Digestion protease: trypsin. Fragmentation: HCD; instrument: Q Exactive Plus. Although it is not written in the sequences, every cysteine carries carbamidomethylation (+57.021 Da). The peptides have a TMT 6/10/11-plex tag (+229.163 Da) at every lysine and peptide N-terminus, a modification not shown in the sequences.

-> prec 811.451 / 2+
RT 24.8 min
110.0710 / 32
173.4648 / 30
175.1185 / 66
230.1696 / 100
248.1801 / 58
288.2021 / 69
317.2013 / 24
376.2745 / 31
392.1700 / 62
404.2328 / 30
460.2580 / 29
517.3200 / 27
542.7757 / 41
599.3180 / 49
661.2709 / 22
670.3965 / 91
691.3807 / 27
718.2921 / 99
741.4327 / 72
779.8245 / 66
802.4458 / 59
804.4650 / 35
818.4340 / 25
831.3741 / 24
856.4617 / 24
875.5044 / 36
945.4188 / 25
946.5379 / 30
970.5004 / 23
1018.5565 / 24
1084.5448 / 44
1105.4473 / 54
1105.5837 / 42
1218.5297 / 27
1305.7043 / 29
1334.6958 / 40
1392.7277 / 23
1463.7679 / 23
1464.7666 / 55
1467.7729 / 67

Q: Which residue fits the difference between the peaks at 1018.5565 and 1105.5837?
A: A gap of 87.0272 fits serine (S), residue mass 87.0320.

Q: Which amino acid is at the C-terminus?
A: Arginine (R).

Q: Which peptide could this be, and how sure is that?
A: SSLSSLAASTAELR
Confidence in the match: 99%

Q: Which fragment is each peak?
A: y1 (175.1185), cleaved tag (230.1696), y2 (288.2021), b1 (317.2013), b2 (404.2328), b3 (517.3200), b5 (691.3807), p-18(2+) (802.4458), b6 (804.4650), y8 (818.4340), b7 (875.5044), b8 (946.5379), y10 (1018.5565), y11 (1105.5837), y13 (1305.7043), b12 (1334.6958)

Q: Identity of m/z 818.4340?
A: Ion: y8. m/z: 818.4340. Corresponds to the last 8 residues (AASTAELR), charge 1+.

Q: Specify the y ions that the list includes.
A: y1, y2, y8, y10, y11 and y13.

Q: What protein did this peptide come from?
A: Conserved oligomeric Golgi complex subunit 8 (CTHT_0003010, G0RZH8, Chaetomium thermophilum), residues 82 to 95.